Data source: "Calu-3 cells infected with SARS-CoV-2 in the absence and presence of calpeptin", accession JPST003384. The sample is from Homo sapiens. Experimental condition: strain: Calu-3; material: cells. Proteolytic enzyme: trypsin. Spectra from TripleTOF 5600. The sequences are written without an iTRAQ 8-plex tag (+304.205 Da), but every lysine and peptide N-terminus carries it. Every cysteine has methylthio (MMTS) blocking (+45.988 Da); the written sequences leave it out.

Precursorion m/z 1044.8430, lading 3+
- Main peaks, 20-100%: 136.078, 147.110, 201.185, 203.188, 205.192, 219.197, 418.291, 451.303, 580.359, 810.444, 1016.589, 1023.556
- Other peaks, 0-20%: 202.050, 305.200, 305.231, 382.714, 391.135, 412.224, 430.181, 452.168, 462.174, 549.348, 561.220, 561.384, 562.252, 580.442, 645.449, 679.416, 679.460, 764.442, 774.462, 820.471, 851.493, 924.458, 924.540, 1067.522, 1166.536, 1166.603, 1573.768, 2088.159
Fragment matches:
ion	m/z
y2 +EK	580.359
y3 +V	679.416
b1 +I	418.291
b2 +M	549.348
b4 +QS	764.442
b7 +SSE	1067.522
b8 +V	1166.603
imm Y	136.078
Leading candidate: IMQSSSEVGYDAMAGDFVNM(ox)VEK
Assignment confidence: 45%
Other candidates: IMQSSSEVGYDAM(ox)AGDFVNMVEK, probability 40%
These differ only in where the modification sits.
Measured neutral mass: 3131.507 Da